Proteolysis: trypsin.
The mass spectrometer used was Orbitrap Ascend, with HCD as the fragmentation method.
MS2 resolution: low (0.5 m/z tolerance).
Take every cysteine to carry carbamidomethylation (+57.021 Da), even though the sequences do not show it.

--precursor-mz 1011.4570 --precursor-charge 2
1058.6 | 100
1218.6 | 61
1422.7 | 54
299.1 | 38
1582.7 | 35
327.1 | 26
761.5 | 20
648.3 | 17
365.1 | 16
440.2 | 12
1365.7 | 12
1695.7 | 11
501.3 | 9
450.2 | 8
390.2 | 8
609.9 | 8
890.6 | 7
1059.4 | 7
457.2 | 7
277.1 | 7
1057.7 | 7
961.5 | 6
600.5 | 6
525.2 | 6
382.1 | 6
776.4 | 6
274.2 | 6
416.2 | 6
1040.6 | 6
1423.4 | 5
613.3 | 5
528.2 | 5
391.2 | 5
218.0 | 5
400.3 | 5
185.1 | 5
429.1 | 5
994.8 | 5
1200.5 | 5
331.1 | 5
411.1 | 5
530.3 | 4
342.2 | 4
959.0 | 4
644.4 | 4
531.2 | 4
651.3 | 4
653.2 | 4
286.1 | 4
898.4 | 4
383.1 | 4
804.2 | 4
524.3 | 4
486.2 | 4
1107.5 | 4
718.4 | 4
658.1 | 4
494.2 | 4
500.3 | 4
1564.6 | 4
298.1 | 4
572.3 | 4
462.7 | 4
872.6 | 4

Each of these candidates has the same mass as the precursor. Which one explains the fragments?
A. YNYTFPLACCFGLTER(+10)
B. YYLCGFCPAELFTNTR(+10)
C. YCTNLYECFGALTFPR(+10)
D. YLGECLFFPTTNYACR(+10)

B.

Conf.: firm, 99%
Peak annotations:
| m/z | ion |
|---|---|
| 1058.6 | y9 |
| 1218.6 | y10 |
| 1422.7 | y12 |
| 299.1 | a2 |
| 1582.7 | y13 |
| 327.1 | b2 |
| 761.5 | y6 |
| 648.3 | y5 |
| 440.2 | b3 |
| 1365.7 | y11 |
| 1695.7 | y14 |
| 501.3 | y4 |
| 609.9 | y10++ |
| 890.6 | y7 |
| 1059.4 | y9 isotope |
| 961.5 | y8 |
| 382.1 | y3-H2O |
| 776.4 | a6 |
| 1040.6 | y9-H2O |
| 400.3 | y3 |
| 185.1 | y1 |
| 1200.5 | y10-H2O |
| 286.1 | y2 |
| 804.2 | b6 |
| 572.3 | a4 |